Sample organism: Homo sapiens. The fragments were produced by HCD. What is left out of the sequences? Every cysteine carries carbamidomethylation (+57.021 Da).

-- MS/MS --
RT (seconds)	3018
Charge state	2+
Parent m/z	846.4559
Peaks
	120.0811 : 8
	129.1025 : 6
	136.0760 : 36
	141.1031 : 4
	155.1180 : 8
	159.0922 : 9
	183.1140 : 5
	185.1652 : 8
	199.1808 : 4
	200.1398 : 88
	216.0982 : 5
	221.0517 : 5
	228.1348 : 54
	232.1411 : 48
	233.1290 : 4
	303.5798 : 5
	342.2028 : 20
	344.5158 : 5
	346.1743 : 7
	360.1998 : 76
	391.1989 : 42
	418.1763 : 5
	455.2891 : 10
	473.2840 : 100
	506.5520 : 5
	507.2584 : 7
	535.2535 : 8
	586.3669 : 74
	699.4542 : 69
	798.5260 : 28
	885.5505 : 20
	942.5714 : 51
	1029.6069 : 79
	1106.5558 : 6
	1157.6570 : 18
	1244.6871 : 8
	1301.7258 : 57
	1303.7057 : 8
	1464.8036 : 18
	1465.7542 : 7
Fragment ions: 136.08 [imm. Y]; 200.14 [a2]; 216.10 [int SQ]; 228.13 [b2]; 232.14 [y2]; 360.20 [y3]; 391.20 [b3]; 473.28 [y4]; 507.26 [a5]; 535.25 [b5]; 586.37 [y5]; 699.45 [y6]; 798.53 [y7]; 885.55 [y8]; 942.57 [y9]; 1029.61 [y10]; 1106.56 [b11]; 1157.66 [y11]; 1244.69 [y12]; 1301.73 [y13]; 1464.80 [y14]
Interpretation: NIYGSQSGSVLLLQGR [very strong, 99%]
Modifications: none; Elemental formula: C73H122N22O24; Theoretical neutral mass: 1690.9002 Da; Mass error: -1.8 ppm; Intensity explained: 87%; From protein: Sialic acid-binding Ig-like lectin 5 (SIGLEC5, O15389); Protein positions: 414-429; Species: Homo sapiens; Order taken from the database: N1-I2, G15-R16